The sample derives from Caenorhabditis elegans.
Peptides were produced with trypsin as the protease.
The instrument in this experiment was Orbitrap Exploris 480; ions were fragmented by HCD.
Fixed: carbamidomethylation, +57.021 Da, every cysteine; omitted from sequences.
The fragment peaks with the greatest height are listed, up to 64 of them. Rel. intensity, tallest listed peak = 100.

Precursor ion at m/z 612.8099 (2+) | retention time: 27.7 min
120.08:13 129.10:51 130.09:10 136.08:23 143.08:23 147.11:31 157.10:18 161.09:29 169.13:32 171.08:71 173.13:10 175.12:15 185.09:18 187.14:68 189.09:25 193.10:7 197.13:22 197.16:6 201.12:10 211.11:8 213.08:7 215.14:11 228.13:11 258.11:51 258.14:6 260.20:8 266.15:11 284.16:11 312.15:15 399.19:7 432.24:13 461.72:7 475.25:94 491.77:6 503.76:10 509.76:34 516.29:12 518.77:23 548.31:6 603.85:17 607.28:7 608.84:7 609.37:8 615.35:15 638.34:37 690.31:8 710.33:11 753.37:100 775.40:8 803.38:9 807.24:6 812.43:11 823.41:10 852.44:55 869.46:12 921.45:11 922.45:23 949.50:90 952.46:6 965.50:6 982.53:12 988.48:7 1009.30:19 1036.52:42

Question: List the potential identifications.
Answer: STSPVDYSQLK - very strong

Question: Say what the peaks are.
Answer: y1 at 147.11, y2 at 260.20, y5 at 638.34, y6 at 753.37, y7 at 852.44, y8 at 949.50, y8 2+ at 475.25, y9 at 1036.52, y9 2+ at 518.77, b2 at 189.09, y1-H2O at 129.10, y1-NH3 at 130.09, y9-H2O 2+ at 509.76, b2-H2O at 171.08, b3-H2O at 258.11, a2 at 161.09, internal SP-CO at 157.10, internal PV-CO at 169.13, internal SP at 185.09, internal PV at 197.13, internal SPV-H2O at 266.15, internal SPV at 284.16, internal PVD at 312.15, internal SPVD at 399.19, Y immonium at 136.08

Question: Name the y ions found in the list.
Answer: y1, y2, y5, y6, y7, y8 and y9.

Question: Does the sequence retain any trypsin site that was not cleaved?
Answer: No, none.

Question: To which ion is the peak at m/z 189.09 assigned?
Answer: The m/z 189.09 peak is b2, meaning the first 2 residues (ST), charge 1+.